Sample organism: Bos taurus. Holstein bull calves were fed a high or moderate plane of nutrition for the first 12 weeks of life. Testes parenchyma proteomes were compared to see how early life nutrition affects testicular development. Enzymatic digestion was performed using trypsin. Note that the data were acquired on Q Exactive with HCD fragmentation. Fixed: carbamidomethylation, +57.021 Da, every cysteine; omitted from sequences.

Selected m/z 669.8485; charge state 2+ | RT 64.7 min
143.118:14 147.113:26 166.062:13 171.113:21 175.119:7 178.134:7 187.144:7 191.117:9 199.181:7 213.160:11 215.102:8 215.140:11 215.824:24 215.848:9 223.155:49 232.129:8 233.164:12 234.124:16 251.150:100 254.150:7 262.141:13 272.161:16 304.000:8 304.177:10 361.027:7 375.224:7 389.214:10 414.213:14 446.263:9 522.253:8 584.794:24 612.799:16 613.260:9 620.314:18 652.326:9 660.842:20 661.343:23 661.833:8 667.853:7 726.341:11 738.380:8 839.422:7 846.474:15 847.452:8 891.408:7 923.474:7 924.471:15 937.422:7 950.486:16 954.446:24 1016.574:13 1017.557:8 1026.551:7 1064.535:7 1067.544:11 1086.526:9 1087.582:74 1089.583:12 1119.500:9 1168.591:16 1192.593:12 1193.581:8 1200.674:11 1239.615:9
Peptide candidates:
1. VATLDILSDNQK, carrying a sodium ion in place of a proton (+21.982 Da) at an undetermined site, high, 90%
Neutral mass: 1337.682 Da
Ions assigned:
a2+ 143.118
y1+ 147.113
b2+ 171.113
b3-H2O+ 254.150
b3+ 272.161
y3+ 389.214
y10++ 584.794
y5+ 613.260
y11++ 620.314
parent-H2O++ 660.842
parent-NH3++ 661.343
y6+ 726.341
y7+ 839.422
y8-NH3+ 937.422
b9+ 950.486
y8+ 954.446
b10+ 1064.535
y9+ 1067.544
y10+ 1168.591
b11+ 1192.593
y11+ 1239.615